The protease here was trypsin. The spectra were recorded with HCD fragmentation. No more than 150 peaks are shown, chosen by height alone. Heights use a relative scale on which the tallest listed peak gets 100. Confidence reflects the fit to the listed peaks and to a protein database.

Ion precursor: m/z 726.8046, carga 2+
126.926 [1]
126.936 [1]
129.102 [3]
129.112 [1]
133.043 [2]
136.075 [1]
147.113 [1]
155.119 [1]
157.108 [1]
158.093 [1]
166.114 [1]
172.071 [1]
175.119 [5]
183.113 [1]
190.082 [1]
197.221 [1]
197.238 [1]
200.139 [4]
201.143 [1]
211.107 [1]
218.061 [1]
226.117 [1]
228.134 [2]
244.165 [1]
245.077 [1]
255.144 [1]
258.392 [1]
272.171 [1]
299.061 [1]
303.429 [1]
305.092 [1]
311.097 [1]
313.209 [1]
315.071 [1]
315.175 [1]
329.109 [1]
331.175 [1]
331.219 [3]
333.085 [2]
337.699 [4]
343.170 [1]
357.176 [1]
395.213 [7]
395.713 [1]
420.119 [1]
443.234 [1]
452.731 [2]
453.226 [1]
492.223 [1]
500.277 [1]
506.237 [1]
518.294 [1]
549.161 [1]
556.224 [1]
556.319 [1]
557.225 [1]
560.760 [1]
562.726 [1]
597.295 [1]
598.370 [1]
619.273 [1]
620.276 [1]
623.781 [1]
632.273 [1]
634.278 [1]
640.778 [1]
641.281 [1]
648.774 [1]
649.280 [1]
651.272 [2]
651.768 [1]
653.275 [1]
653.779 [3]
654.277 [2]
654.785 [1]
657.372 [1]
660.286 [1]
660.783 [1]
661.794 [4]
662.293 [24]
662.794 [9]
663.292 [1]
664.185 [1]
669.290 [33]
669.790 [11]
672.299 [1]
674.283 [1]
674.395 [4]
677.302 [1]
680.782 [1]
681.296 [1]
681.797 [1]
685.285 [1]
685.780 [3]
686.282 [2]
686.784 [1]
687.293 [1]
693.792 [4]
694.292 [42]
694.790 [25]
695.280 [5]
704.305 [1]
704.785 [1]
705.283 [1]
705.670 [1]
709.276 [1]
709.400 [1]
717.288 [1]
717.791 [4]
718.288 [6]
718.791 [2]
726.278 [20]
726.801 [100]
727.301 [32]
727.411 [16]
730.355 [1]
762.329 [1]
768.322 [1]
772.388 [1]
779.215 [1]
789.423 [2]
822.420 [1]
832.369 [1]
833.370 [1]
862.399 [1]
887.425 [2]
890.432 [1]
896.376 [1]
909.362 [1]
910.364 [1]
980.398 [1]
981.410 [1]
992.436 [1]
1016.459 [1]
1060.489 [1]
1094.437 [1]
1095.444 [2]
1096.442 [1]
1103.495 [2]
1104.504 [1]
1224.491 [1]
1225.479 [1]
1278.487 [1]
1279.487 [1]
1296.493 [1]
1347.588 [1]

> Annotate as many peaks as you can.
y1 +R (175.119) | y2 +R (331.219) | y5 +TLE (674.395) | y6 +D (789.423) | y6²⁺ (395.213) | y7²⁺ +D (452.731) | y9²⁺ +SE (560.760) | y10²⁺ +C[Carbamidomethyl] (640.778) | y11²⁺ +G (669.290) | b3 +DGC[Carbamidomethyl] (333.085) | b4 +S (420.119) | b5 +E (549.161) | b6 +D (664.185) | b7 +D (779.215) | b11 (1278.487) | y1-H2O (157.108) | y1-NH3 (158.093) | y2-H2O (313.209) | y3-NH3 (443.234) | y4-NH3 (556.319) | y5-NH3 (657.372) | y6-NH3 (772.388) | y7-NH3 (887.425) | y8-NH3 (1016.459) | y9-NH3 (1103.495) | y10-NH3²⁺ (632.273) | y11-H2O²⁺ (660.286) | b3-H2O (315.071) | a3 (305.092) | precursor-H2O²⁺ (717.791) | precursor-NH3²⁺ (718.288) | precursor²⁺ (726.801) | Imm-R (129.112) | Imm-C(cam) (133.043) | y6²⁺+i (395.713) | y10²⁺+i (641.281) | y11-H2O²⁺+i (660.783) | y11²⁺+i (669.790) | precursor-NH3²⁺+i (718.791) | precursor²⁺+i (727.301) | y9-NH3+i (1104.504) | b11+i (1279.487)

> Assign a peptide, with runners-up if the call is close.
DGC[Carbamidomethyl]SEDDTLERR (99%)

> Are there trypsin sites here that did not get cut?
1 left uncut: after R11.